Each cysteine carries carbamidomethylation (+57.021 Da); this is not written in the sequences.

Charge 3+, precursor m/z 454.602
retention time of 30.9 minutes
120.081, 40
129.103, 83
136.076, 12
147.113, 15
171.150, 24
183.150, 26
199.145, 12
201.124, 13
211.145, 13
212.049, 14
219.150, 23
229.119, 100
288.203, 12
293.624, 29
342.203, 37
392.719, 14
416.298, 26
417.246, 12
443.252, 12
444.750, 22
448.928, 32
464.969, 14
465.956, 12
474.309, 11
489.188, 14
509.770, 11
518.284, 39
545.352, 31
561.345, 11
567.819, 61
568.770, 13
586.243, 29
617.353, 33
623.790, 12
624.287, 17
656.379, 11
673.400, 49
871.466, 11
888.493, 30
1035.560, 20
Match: KVVFSQQELRK - 99%
Mods: none | Formula: C61H104N18O17 | Calculated monoisotopic mass: 1360.7827 Da | Matched intensity: 57% | Source protein: Methionine-R-sulfoxide reductase B3 (MSRB3, Q8IXL7) | Residues: 42-52 | Organism: Homo sapiens | Order taken from the database: Q7-E8, L9-R10
Matched peaks:
* 129.103 = y1-H2O+
* 567.819 = y9++
* 673.400 = y5+
* 120.081 = imm F
* 518.284 = y8++
* 617.353 = y10++
* 448.928 = precursor-NH3+++
* 888.493 = y7+
* 416.298 = y3+
* 171.150 = internal VV-CO
* 444.750 = y7++
* 1035.560 = y8+
* 147.113 = y1+
* 392.719 = y6-NH3++
* 211.145 = b2-NH3+
* 199.145 = internal VV
* 656.379 = y5-NH3+
* 509.770 = y8-NH3++
* 561.345 = b5+
* 474.309 = b4+
* 871.466 = y7-NH3+

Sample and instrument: Taxonomy: Homo sapiens. The fragmentation method was HCD.